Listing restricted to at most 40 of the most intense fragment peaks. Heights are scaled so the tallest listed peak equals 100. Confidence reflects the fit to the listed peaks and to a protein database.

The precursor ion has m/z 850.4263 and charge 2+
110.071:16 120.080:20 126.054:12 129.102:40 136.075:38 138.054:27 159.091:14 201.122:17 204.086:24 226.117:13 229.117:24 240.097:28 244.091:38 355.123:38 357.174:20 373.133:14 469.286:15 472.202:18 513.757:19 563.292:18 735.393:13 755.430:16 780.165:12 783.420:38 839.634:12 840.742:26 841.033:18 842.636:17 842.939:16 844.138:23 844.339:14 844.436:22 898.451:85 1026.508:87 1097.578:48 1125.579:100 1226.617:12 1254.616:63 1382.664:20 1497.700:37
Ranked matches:
1) ALQRQWDQVEQDLA, secure
Mods: none | Molecular formula: C73H114N22O25 | Calculated monoisotopic mass: 1698.8325 Da | Precursor mass error: +3.2 ppm | Cleavages seen: 8 of 13 | Protein: N-acetylglucosamine-1-phosphotransferase subunit gamma (GNPTG, Q9UJJ9) | Organism: Homo sapiens | Neutral mass: 1698.838 Da | Residues the ladder does not order: A1-R4, Q5-W6, L13-A14
Peaks accounted for:
1125.579 b_9+
1026.508 b_8+
898.451 b_7+
1254.616 b_10+
1097.578 a_9+
244.091 internal DQ
355.123 internal EQD-H2O
783.420 b_6+
1497.700 b_12+
229.117 internal VE
357.174 internal QVE
1382.664 b_11+
513.757 b_8++
472.202 internal DQVE
563.292 b_9++
201.122 internal VE-CO
755.430 a_6+
469.286 b_4+
159.091 imm W
373.133 internal EQD
1226.617 a_10+

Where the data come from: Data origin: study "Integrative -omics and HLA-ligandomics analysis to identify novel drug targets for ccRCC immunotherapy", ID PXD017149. The sample is from Homo sapiens. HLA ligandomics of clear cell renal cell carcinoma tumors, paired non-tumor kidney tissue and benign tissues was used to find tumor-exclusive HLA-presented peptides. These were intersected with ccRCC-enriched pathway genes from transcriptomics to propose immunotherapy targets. Recorded for this sample: material: tumor tissue; clinical group: clear cell renal cell carcinoma; extract: HLA class II peptides (Tü39 and L243 immunoprecipitation). The peptides were not produced by a protease digestion step. Instrument and fragmentation method: LTQ Orbitrap, HCD.